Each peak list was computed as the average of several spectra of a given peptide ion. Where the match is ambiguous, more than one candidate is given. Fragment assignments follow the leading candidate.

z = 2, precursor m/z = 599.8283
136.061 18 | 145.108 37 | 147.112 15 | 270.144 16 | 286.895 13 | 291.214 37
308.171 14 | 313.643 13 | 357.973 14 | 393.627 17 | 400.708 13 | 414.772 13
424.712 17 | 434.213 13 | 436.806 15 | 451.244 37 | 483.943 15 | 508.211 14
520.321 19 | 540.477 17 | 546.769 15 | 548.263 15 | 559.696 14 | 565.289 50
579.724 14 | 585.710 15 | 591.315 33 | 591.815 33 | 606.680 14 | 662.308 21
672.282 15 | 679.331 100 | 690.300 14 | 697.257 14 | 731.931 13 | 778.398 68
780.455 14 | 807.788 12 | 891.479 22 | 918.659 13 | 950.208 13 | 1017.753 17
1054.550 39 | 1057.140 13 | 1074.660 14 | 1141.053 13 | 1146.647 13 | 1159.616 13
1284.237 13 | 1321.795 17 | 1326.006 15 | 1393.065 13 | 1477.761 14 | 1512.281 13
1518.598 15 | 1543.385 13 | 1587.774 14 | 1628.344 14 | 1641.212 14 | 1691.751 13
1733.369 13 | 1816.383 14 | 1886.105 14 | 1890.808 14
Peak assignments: y1 = 291.214, y2 = 451.244, y3 = 565.289, y4 = 679.331, y5 = 778.398, y6 = 891.479, b1 = 308.171, b3 = 520.321, y2-NH3 = 434.213, y3-NH3 = 548.263, y4-NH3 = 662.308, prec-NH3^2 = 591.315, intact tag = 145.108, prec-NH3^2 M+1 = 591.815
Call: (itraq4)-YLVNNC(cam)K(itraq4) (0.99)
Modified residues: an iTRAQ 4-plex tag on the N-terminus, carbamidomethylation on C6 and an iTRAQ 4-plex tag on K7
Molecular formula: C47[13C]6H87N13[15N]2O14S
Matched intensity: 41%
Bond coverage: 6 of 6
Order not shown by the fragments: none

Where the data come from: Biological source: Plasmodium falciparum. The method of fragmentation was HCD.